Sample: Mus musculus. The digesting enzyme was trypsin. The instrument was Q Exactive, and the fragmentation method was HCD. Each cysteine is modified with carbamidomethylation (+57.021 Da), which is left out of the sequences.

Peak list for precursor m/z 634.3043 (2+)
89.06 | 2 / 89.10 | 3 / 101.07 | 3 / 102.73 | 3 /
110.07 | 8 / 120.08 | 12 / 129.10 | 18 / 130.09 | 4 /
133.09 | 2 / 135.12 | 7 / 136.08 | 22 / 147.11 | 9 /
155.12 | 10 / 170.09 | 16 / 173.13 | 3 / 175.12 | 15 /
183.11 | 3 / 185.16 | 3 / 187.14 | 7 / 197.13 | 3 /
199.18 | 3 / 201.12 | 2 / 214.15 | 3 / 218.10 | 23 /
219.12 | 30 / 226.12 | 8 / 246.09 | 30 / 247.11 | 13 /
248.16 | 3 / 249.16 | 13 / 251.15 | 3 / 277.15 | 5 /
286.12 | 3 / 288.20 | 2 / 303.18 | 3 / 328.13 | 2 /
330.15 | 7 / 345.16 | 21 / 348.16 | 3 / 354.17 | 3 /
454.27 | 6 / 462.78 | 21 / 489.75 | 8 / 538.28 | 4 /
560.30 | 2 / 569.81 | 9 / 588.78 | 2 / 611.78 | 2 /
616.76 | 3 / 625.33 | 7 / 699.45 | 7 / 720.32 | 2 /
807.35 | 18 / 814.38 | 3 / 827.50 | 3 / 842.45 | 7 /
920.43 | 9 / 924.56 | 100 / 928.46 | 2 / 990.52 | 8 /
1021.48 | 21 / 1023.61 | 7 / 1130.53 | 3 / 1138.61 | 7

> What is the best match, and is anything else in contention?
M[Oxidation]VTISCWAGAR
P(correct): 99%

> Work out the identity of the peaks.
[(175.12, "y1+"), (183.11, "b2-CH4SO+"), (219.12, "a2+"), (247.11, "b2+"), (303.18, "y3+"), (330.15, "b3-H2O+"), (348.16, "b3+"), (720.32, "y6+"), (807.35, "y7+"), (920.43, "y8+"), (1021.48, "y9+")]
Probable co-eluting peptide: NMVPQQALVIR (2+), giving b2+ 246.09, y2+ 288.20, b3+ 345.16, y6+ 699.45, y7+ 827.50, y8+ 924.56